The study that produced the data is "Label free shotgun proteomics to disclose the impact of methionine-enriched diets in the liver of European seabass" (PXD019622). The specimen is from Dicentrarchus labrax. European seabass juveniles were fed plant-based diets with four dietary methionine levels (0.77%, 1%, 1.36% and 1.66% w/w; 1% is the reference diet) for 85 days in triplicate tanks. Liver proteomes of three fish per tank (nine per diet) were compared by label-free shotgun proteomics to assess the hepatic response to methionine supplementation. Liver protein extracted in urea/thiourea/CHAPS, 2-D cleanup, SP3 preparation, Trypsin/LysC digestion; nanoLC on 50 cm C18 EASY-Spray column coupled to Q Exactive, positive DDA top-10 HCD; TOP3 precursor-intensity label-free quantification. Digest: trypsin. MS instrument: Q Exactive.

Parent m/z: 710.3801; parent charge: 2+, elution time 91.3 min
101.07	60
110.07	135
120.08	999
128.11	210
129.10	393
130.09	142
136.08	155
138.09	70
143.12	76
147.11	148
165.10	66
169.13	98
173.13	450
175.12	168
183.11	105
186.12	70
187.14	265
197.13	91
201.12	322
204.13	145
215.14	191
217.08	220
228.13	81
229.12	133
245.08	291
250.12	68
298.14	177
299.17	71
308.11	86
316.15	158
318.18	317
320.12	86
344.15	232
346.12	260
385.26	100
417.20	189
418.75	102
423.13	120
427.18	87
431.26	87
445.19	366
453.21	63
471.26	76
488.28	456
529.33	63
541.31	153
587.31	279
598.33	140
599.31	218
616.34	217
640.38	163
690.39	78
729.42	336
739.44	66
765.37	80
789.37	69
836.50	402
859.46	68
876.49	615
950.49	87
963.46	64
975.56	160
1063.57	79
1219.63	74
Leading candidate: VTDEVFLQGLNGK (secure, 99%)
Mods: none
Theoretical neutral mass: 1418.7405 Da
Explained intensity: 67%
Bonds covered: 11 of 12
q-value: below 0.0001
Explained peaks:
101.07: imm Q
120.08: imm F
129.10: y1-H2O
130.09: y1-NH3
147.11: y1
173.13: a2
183.11: b2-H2O
186.12: y2-H2O
201.12: b2
204.13: y2
217.08: int. TD
228.13: int. LN
229.12: int. EV
245.08: int. DE
298.14: b3-H2O
299.17: int. LQG
316.15: b3
318.18: y3
344.15: int. DEV
346.12: int. TDE
417.20: a4
427.18: b4-H2O
431.26: y4
445.19: b4
471.26: y5-NH3
488.28: y5
599.31: y6-NH3
616.34: y6
729.42: y7
859.46: y8-NH3
876.49: y8
975.56: y9
1219.63: y11